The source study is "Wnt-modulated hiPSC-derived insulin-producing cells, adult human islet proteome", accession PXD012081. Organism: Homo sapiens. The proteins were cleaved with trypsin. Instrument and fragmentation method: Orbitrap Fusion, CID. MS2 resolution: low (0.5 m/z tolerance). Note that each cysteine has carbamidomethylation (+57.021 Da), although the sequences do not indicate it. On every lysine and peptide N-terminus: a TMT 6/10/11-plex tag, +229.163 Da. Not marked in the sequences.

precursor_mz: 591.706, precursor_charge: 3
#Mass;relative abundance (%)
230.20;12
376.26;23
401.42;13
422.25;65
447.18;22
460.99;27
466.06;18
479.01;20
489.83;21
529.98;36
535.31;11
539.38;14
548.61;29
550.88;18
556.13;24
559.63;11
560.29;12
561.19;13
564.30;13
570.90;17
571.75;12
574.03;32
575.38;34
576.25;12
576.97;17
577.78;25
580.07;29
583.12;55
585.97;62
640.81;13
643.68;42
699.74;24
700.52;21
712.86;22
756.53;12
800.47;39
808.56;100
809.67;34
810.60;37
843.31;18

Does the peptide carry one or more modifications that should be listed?
Nope.

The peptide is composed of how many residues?
11 amino acid residues.

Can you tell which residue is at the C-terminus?
Arginine (R).

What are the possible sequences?
TLKEQLNLLSR
ID confidence: secure

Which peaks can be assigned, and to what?
y7	843.31
y7^2	422.25
b3^2 +TLK	401.42
b4^2 +E	466.06
b5^2 +Q	529.98
b7^2 +LN	643.68
b9^2 +LL	756.53
b10^2 +S	800.47
precursor-H2O^3	585.97